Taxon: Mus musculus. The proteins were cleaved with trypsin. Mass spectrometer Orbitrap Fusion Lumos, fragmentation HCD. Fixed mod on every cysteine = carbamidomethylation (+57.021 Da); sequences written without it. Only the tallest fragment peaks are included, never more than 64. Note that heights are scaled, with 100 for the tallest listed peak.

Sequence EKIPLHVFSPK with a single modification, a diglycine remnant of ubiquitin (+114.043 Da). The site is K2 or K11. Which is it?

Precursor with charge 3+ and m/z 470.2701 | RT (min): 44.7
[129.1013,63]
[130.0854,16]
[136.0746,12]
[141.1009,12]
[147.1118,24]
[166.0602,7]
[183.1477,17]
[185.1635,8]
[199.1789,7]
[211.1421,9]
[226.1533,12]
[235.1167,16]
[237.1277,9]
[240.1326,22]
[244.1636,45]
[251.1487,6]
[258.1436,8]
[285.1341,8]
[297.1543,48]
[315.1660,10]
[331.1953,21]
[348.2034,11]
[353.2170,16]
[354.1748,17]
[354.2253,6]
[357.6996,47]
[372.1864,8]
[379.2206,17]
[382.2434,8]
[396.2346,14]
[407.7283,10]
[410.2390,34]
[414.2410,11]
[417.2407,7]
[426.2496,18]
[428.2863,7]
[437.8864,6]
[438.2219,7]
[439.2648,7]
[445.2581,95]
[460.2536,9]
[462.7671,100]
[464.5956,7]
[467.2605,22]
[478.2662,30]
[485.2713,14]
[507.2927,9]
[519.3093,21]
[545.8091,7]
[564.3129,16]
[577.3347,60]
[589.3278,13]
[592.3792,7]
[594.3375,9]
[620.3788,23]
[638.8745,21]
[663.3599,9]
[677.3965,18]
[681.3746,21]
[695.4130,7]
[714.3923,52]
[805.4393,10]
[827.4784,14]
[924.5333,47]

The position is K2, as in EK[GG]IPLHVFSPK. Modification at K2 explains y8^2+ at 462.7671, y5 at 577.3347 and y6 at 714.3923; modification at K11 does not.

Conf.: very strong, 99%
Peak identities:
129.10 → y1-H2O
130.09 → y1-NH3
147.11 → y1
183.15 → internal-IP-CO
211.14 → internal-IP
226.15 → y2-H2O
244.16 → y2
251.15 → internal-LH
331.20 → y3
348.20 → b5^2+
354.17 → b2-H2O
357.70 → y6^2+
372.19 → b2
407.73 → b6-H2O^2+
414.24 → y7^2+
460.25 → y4-H2O
462.77 → y8^2+
464.60 → p-NH3^3+
467.26 → b3-H2O
478.27 → y4
485.27 → b3
519.31 → y9^2+
564.31 → b4-H2O
577.33 → y5
594.34 → internal-PLHVF
677.40 → b5-H2O
681.37 → internal-PLHVFS
695.41 → b5
714.39 → y6
827.48 → y7
924.53 → y8